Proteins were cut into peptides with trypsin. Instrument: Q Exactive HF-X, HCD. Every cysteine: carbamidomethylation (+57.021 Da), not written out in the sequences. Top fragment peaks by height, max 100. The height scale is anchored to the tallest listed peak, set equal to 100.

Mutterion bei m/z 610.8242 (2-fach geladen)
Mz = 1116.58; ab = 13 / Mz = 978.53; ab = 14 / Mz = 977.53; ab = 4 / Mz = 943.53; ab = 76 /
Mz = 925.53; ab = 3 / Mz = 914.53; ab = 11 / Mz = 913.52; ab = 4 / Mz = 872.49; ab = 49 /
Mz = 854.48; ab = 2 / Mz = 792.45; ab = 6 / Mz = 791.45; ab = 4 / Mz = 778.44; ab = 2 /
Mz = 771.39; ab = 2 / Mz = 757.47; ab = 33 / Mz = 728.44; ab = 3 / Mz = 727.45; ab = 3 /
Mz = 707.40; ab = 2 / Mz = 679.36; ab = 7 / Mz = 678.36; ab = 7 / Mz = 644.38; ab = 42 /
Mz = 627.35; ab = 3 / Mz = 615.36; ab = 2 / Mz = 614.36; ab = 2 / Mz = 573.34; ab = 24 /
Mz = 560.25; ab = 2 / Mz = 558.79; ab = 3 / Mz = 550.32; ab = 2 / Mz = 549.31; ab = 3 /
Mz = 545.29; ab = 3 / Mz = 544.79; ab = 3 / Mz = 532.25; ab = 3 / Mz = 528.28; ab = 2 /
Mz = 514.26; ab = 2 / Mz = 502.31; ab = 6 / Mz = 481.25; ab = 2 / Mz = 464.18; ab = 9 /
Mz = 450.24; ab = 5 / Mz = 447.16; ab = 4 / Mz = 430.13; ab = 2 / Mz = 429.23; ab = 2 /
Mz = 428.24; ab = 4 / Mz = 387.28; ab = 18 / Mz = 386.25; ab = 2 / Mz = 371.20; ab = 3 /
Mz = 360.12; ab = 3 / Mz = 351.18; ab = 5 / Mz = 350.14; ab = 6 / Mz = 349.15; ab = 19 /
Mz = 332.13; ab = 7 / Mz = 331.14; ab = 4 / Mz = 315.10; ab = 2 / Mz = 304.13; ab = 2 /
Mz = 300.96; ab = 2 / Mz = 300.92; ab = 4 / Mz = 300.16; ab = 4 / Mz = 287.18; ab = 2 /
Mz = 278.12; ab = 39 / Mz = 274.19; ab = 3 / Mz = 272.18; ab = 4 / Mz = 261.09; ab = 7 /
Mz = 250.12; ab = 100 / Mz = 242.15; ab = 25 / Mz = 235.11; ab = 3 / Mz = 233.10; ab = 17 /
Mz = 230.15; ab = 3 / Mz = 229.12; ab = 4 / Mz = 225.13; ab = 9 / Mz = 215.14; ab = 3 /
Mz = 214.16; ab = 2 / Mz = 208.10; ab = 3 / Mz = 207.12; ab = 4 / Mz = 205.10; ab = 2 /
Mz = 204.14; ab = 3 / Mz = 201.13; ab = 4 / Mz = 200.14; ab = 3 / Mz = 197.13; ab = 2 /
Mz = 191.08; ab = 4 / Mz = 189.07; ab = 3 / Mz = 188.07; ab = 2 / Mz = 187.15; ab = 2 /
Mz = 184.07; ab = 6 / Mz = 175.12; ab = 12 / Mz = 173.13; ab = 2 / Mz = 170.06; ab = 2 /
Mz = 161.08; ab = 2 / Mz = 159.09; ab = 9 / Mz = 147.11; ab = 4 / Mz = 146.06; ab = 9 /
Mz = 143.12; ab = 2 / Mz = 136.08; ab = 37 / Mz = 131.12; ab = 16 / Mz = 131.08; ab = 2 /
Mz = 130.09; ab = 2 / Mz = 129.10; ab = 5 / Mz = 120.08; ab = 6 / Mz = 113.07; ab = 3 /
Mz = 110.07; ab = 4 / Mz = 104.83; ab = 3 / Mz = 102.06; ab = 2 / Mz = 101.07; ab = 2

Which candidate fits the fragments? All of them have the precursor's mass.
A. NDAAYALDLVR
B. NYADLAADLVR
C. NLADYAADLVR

Best fit: B
The matched b and y ions number 4 for A, 13 for B and 7 for C.

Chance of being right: 99%
Labelled peaks: {"136.08": "imm. Y", "175.12": "y(1)", "201.13": "int. DL-CO", "207.12": "int. YA-CO", "229.12": "int. DL", "235.11": "int. YA", "250.12": "a(2)", "261.09": "b(2)-NH3", "274.19": "y(2)", "278.12": "b(2)", "287.18": "y(5)++", "300.16": "int. ADL", "331.14": "b(3)-H2O", "332.13": "b(3)-NH3", "349.15": "b(3)", "350.14": "int. YAD", "371.20": "int. ADLA", "387.28": "y(3)", "428.24": "y(8)-NH3++", "447.16": "b(4)-NH3", "464.18": "b(4)", "502.31": "y(4)", "545.29": "y(10)-NH3++", "560.25": "b(5)-NH3", "573.34": "y(5)", "627.35": "y(6)-NH3", "644.38": "y(6)", "757.47": "y(7)", "854.48": "y(8)-H2O", "872.49": "y(8)", "925.53": "y(9)-H2O", "943.53": "y(9)"}
Looks chimeric with: LQWIEVVM[Oxidation]GK (2+, m/z 609.84): y(1) 147.11, y(2) 204.14, b(2) 242.15, y(3) 351.18, y(4) 450.24, y(6) 678.36, y(7) 791.45, y(8) 977.53